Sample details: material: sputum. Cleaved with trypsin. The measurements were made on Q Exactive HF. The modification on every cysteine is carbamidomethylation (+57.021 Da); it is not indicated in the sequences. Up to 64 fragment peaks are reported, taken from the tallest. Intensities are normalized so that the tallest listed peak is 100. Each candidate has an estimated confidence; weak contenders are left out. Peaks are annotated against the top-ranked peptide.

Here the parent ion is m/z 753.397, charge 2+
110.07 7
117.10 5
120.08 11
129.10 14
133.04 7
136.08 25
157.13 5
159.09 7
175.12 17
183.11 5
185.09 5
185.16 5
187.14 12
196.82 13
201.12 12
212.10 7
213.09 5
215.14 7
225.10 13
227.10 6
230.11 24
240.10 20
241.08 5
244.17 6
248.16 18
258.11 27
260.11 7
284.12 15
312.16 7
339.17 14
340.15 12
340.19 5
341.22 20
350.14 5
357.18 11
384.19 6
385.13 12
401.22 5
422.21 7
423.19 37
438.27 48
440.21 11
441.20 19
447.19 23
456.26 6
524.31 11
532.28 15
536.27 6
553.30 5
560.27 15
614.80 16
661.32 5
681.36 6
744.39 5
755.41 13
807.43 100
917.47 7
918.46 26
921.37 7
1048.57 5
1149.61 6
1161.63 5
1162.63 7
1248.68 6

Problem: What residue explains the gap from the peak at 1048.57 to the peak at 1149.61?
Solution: The residue mass of threonine (T) is 101.05, which matches the gap of 101.04.

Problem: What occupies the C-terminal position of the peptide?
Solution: Lysine, symbol K.

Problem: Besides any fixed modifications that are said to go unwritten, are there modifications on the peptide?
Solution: No, there is none to report.

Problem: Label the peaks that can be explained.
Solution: y2+ +TK = 248.16 | y4+ +YI = 524.31 | y7+ +PGE = 807.43 | y9+ +LQ = 1048.57 | y10+ +T = 1149.61 | y11+ +V = 1248.68 | b2+ +QE = 258.11 | b3+ +V = 357.18 | y1-H2O+ = 129.10 | y8-H2O+ = 917.47 | y8-NH3+ = 918.46 | b2-H2O+ = 240.10 | b2-NH3+ = 241.08 | b3-H2O+ = 339.17 | b3-NH3+ = 340.15 | b4-H2O+ = 440.21 | b4-NH3+ = 441.20 | b5-H2O+ = 553.30 | b6-H2O+ = 681.36 | a2+ = 230.11 | p-H2O++ = 744.39 | int VT-H2O = 183.11 | int TL-CO = 187.14 | int VT = 201.12 | int TL = 215.14 | int PGE = 284.12 | int GEY = 350.14 | int PGEY = 447.19 | int PGEYI = 560.27 | int PGEYIT = 661.32 | imm Y = 136.08

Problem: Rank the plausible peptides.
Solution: QEVTLQPGEYITK
Certainty: near certain
Alternatives: -

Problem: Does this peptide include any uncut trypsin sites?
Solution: There are none.